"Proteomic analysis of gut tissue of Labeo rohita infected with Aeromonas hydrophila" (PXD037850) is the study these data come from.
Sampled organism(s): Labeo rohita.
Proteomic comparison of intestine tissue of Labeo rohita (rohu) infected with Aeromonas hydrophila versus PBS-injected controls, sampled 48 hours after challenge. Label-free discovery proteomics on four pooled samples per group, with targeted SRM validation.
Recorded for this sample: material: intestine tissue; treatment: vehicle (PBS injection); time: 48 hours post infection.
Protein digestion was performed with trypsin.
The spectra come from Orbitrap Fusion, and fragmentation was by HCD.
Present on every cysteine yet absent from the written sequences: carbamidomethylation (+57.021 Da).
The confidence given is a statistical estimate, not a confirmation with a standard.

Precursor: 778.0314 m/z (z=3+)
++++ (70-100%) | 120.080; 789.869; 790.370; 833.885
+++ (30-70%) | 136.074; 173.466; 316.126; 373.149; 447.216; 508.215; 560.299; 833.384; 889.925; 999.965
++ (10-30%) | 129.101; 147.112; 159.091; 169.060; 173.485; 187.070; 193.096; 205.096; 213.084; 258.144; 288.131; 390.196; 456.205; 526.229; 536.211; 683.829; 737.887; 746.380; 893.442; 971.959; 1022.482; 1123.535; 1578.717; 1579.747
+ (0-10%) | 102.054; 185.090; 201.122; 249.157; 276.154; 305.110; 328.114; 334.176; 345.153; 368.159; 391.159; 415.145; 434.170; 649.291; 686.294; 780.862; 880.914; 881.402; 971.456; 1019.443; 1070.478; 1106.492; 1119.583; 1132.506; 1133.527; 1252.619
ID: EGFGYLSPDDKTEFWLGNEK
Probability correct: 99%
Alternative assignments: none found
Modified residues: none
Calculated mass: 2331.0695 Da
Explained intensity: 81%
Cleavages seen: 16 of 19
From protein: Fibrinogen gamma chain-like protein (ROHU_029658, A0A498LEH5)
Position in protein: 224-243
Organism: Labeo rohita
Order taken from the database: E1-G2, P8-D9, D10-K11
Peak labels: {"102.054": "a(1)+", "120.080": "imm. F", "129.101": "y(1)-H2O+", "136.074": "imm. Y", "147.112": "y(1)+", "159.091": "imm. W", "169.060": "b(2)-H2O+", "185.090": "internal SP", "187.070": "b(2)+", "201.122": "internal LS", "205.096": "internal GF", "213.084": "internal PD", "258.144": "y(2)-H2O+", "276.154": "y(2)+", "316.126": "b(3)-H2O+", "328.114": "internal PDD", "334.176": "internal GYL", "368.159": "internal FGY", "373.149": "b(4)-H2O+", "390.196": "y(3)+", "391.159": "b(4)+", "415.145": "internal SPDD", "447.216": "y(4)+", "456.205": "internal PDDK", "536.211": "b(5)-H2O+", "560.299": "y(5)+", "649.291": "b(6)-H2O+", "683.829": "y(11)++", "686.294": "internal PDDKTE", "746.380": "y(6)+", "780.862": "y(13)-H2O++", "789.869": "y(13)++", "790.370": "y(13)++ iso1", "833.384": "y(14)++", "833.885": "y(14)++ iso1", "880.914": "y(15)-H2O++", "881.402": "y(15)-NH3++", "889.925": "y(15)++", "893.442": "y(7)+", "971.456": "y(16)++", "999.965": "y(17)++", "1022.482": "y(8)+", "1106.492": "y(9)-NH3+", "1123.535": "y(9)+", "1578.717": "y(13)+"}